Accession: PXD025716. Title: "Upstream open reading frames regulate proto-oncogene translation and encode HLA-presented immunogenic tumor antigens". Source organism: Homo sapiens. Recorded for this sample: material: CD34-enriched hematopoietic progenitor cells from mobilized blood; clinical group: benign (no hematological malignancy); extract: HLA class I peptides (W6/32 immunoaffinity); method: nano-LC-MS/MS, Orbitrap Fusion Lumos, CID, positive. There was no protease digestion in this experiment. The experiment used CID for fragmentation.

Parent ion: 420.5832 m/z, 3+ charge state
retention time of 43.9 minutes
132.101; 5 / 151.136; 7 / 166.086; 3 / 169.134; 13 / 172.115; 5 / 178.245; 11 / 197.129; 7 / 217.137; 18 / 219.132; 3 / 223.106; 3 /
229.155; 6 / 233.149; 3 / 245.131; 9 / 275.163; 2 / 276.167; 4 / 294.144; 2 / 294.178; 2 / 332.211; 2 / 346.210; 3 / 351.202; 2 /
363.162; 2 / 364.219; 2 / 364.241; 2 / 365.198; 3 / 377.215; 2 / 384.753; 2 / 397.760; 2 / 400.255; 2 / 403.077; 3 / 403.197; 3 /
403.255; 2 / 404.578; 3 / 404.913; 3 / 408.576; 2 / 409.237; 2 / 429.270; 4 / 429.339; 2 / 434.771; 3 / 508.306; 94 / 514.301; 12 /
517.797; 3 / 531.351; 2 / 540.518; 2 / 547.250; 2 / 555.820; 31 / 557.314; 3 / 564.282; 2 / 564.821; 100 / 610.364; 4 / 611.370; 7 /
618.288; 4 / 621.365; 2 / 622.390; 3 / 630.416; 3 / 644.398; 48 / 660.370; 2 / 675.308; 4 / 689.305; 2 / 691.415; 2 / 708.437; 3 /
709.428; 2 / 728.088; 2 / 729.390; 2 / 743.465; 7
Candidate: KPFEQVKGITL
Confidence: 99%
Modified residues: none | Formula: C59H98N14O16 | Bond coverage: 6 of 10 | Source protein: Long-chain-fatty-acid--CoA ligase 1 (ACSL1, P33121) | Position in protein: 648-658 | Order not shown by the fragments: K1-P2, F3-Q5, G8-I9
Interpreted peaks: 564.821 b10++, 555.820 b10-H2O++, 514.301 b9++, 132.101 y1+, 233.149 y2+, 365.198 b6++, 630.416 y6+, 517.797 y9++, 557.314 y10-H2O++, 403.255 y4+, 531.351 y5+, 729.390 b6+, 400.255 internal KGIT